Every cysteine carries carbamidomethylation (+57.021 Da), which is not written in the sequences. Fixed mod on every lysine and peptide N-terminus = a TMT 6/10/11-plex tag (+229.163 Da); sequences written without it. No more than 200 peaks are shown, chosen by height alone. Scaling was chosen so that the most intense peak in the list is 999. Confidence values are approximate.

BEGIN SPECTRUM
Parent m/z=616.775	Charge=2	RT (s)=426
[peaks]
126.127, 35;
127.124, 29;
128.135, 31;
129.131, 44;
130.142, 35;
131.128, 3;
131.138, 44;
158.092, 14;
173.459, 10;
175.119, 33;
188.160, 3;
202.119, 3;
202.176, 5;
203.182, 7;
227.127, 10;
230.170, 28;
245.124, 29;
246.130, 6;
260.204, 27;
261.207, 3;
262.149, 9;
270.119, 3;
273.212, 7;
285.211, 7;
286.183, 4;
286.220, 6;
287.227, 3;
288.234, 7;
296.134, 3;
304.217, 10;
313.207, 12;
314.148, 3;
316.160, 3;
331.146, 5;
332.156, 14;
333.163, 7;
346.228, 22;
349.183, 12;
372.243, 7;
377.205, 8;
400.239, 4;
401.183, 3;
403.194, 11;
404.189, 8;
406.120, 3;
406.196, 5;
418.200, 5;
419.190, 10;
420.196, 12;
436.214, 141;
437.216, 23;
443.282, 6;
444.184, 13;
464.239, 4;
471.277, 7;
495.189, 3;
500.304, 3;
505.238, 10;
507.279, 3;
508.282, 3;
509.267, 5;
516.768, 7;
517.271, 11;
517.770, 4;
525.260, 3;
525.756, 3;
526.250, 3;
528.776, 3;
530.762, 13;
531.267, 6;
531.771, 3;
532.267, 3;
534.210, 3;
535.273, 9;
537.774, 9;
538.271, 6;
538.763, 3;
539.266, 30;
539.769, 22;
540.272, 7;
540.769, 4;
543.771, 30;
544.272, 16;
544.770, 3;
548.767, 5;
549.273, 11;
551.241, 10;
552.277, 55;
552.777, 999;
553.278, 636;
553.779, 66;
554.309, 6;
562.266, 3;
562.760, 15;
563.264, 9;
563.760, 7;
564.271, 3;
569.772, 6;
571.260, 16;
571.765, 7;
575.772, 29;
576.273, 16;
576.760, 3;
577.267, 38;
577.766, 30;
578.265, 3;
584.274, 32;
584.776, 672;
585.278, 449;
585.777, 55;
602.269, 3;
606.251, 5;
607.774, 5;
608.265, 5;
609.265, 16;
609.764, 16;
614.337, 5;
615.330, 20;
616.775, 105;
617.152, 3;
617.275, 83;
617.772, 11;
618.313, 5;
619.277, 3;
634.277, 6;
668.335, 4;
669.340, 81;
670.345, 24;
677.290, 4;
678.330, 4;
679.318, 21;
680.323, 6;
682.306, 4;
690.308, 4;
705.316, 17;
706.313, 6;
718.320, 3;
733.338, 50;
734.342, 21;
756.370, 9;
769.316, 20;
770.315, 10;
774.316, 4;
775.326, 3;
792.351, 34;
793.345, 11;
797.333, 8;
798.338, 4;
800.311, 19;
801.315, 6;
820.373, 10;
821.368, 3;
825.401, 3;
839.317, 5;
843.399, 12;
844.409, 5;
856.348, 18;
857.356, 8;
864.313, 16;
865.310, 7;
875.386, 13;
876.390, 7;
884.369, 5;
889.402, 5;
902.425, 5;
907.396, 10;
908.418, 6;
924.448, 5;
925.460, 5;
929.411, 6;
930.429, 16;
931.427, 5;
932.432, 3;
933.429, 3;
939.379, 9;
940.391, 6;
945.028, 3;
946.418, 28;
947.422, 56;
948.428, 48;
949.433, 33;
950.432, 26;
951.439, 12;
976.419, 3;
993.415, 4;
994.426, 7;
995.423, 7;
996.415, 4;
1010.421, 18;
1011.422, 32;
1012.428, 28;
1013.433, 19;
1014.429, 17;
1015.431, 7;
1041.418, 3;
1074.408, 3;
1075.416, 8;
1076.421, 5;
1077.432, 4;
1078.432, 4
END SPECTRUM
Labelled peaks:
mz,ion
175.119,y1 +R
262.149,y2 +S
349.183,y3 +S
436.214,y4 +S
551.241,y5 +D
769.316,y7 +AM[Oxidation]
856.348,y8 +S
377.205,b1 +M[Oxidation]
464.239,b2 +S
535.273,b3 +A
682.306,b4 +M[Oxidation]
797.333,b5 +D
884.369,b6 +S
158.092,y1-NH3
245.124,y2-NH3
332.156,y3-NH3
418.200,y4-H2O
419.190,y4-NH3
534.210,y5-NH3
634.277,y6-CH4SO
705.316,y7-CH4SO
792.351,y8-CH4SO
839.317,y8-NH3
400.239,b2-CH4SO
471.277,b3-CH4SO
618.313,b4-CH4SO
733.338,b5-CH4SO
820.373,b6-CH4SO
907.396,b7-CH4SO
507.279,a3
584.776,parent-CH4SO 2+
607.774,parent-H2O 2+
608.265,parent-NH3 2+
616.775,parent 2+
230.170,intact tag
126.127,reporter
127.124,reporter
128.135,reporter
129.131,reporter
130.142,reporter
131.138,reporter
246.130,y2-NH3 isotope
333.163,y3-NH3 isotope
437.216,y4 isotope
585.278,parent-CH4SO 2+ isotope
585.777,parent-CH4SO 2+ 2nd isotope
617.275,parent 2+ isotope
617.772,parent 2+ 2nd isotope
706.313,y7-CH4SO isotope
734.342,b5-CH4SO isotope
770.315,y7 isotope
798.338,b5 isotope
857.356,y8 isotope
Plausible peptides:
- M[Oxidation]SAM[Oxidation]DSSSR	0.90
PTMs: oxidation on M1 and oxidation on M4; Theoretical neutral mass: 1231.5376 Da; Matched intensity: 41%; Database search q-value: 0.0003

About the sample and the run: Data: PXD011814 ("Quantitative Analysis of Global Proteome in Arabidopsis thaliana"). Sample: Arabidopsis thaliana. Sample conditions: material: seedling. enzyme=trypsin. Mass spectrometer: Q Exactive. Fragmentation method: HCD.